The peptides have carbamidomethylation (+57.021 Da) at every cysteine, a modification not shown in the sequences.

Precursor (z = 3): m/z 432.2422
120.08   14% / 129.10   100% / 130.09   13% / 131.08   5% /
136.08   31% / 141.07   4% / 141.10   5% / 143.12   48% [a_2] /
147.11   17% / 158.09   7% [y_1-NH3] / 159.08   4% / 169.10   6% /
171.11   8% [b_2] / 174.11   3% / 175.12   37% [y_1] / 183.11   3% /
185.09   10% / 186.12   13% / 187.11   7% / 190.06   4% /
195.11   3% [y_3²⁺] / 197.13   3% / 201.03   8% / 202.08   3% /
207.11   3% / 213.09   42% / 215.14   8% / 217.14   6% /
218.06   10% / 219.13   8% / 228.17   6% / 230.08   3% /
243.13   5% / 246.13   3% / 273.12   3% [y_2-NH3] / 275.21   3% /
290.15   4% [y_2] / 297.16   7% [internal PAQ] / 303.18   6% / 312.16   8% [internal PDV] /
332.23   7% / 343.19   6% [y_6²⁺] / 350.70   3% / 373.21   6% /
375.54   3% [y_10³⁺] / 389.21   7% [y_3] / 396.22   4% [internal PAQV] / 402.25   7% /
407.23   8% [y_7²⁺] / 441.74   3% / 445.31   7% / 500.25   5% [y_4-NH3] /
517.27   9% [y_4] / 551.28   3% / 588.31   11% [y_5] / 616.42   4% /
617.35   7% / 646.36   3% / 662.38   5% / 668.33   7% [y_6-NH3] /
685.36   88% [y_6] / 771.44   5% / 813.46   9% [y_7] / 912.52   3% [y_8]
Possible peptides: {"GLPDVKPAQVDR": "99%"}
Mods: none | Elemental formula: C56H95N17O18 | Calculated mass: 1293.7041 Da | Precursor error: +0.5 ppm | Neutral mass: 1293.705 Da | Residues the ladder does not order: G1-L2, P3-D4

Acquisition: The sample was obtained from Treponema denticola ATCC 35405. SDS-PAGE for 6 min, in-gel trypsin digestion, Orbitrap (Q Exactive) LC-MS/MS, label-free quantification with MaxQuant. Sample details: strain: ATCC 35405. Enzyme: trypsin. Which instrument? Q Exactive.